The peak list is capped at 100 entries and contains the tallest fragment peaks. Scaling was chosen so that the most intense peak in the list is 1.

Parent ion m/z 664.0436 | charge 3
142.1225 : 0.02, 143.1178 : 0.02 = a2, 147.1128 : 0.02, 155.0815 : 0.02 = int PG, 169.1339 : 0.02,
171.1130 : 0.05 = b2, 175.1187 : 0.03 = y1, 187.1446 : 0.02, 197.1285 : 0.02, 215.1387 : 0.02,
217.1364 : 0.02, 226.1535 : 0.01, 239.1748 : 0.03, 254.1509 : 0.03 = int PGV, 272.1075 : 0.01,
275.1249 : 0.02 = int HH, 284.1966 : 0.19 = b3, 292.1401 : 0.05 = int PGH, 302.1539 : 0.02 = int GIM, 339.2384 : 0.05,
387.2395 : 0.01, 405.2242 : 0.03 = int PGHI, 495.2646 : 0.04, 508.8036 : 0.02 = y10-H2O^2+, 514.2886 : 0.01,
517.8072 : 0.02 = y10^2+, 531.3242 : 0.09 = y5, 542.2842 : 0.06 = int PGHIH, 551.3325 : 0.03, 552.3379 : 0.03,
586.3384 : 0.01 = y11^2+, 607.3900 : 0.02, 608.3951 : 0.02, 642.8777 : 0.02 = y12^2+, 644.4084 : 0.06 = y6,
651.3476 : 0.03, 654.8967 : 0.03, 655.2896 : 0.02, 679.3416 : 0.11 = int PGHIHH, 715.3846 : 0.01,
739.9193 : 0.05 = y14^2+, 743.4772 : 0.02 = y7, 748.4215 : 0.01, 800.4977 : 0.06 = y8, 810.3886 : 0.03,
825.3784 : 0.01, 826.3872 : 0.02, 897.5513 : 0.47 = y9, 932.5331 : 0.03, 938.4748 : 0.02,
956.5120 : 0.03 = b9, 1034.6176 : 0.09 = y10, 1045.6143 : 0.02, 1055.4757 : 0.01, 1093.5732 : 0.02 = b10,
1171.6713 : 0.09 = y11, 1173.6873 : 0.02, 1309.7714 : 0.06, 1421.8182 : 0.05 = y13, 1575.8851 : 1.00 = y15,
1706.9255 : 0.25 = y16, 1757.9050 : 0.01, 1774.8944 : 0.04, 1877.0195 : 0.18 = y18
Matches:
1. IGIMPGHIHHPGVIGIVSR | 99%
Mods: none
Molecular formula: C90H148N28O21S
Calculated mass: 1989.1095 Da
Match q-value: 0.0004
Organism: Nematostella vectensis

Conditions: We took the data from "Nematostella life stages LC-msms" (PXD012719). The sample was taken from Nematostella vectensis. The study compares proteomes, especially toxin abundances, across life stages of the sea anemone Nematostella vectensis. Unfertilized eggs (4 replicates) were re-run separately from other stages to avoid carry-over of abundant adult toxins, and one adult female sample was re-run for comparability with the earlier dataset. Cleaved with trypsin. Spectra from Q Exactive. Charge deconvolution was applied to those fragments whose charge was readable.